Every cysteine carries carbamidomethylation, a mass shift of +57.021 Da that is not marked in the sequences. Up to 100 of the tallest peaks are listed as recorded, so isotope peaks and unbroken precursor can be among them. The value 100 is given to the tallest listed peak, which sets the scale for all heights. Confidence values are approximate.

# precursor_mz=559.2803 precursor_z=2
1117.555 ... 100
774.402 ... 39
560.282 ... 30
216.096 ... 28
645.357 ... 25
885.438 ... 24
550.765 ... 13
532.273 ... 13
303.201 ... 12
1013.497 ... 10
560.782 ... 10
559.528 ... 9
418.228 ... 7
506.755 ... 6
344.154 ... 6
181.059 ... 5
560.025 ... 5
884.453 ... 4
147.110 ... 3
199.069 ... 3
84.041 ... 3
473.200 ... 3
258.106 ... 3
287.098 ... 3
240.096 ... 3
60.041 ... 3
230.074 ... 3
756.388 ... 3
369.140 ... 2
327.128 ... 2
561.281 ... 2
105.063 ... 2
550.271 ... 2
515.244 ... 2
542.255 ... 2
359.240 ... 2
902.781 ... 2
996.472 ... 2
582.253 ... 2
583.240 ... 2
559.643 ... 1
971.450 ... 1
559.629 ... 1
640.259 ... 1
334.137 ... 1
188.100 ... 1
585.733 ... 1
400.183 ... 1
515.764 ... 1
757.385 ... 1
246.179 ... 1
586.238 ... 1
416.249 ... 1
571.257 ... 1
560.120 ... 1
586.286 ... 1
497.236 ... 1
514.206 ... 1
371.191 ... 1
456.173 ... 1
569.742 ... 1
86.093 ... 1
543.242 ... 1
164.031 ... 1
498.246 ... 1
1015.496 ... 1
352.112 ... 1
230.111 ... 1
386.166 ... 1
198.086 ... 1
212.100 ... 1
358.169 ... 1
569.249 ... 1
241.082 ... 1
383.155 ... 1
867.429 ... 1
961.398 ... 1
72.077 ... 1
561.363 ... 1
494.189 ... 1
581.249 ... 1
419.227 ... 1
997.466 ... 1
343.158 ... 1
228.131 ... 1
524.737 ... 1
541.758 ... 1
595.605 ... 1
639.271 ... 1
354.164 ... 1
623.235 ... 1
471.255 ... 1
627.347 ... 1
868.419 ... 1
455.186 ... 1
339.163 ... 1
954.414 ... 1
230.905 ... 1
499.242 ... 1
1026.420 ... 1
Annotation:
- y1, 147.110
- y2, 246.179
- y3, 303.201
- y4, 418.228
- y5, 532.273
- y6, 645.357
- y7, 774.402
- y9^2+, 515.764
- b2, 216.096
- b3, 344.154
- b4, 473.200
- b5, 586.286
- b9, 971.450
- y5-NH3, 515.244
- y6-H2O, 627.347
- y7-H2O, 756.388
- y8-H2O, 884.453
- y8-NH3, 885.438
- y9-NH3, 1013.497
- y9-H2O^2+, 506.755
- b2-H2O, 198.086
- b2-NH3, 199.069
- b3-NH3, 327.128
- b4-H2O, 455.186
- b4-NH3, 456.173
- b5-NH3, 569.249
- b9-NH3, 954.414
- a2, 188.100
- prec-H2O^2+, 550.271
- prec-NH3^2+, 550.765
- prec, 1117.555
- internal NDG, 287.098
- internal QEL, 371.191
- internal QQE, 386.166
- internal LNDG, 400.183
Rank 1: SQQELNDGVK - almost certain
Chemical formula: C45H76N14O19; Theoretical neutral mass: 1116.5411 Da; Precursor error: +4.4 ppm; Backbone bonds with an ion: 9 of 9; Protein: Succinate--CoA ligase [ADP-forming] subunit beta (sucC, A0A1N5VES4); Taxon: Cuniculiplasma divulgatum

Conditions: Organism(s): Cuniculiplasma divulgatum. The study asks how the acidophilic archaeon Cuniculiplasma divulgatum responds to a short cold shock. Triplicate exponential cultures grown at 37 °C were split; one half was placed at 0 °C for 3 h while the other half stayed at 37 °C, and intracellular proteomes were compared by label-free quantification. The sample: strain: S5 (JCM 30642T); material: cells; medium: modified DSMZ medium 88. Proteins were cut into peptides with trypsin.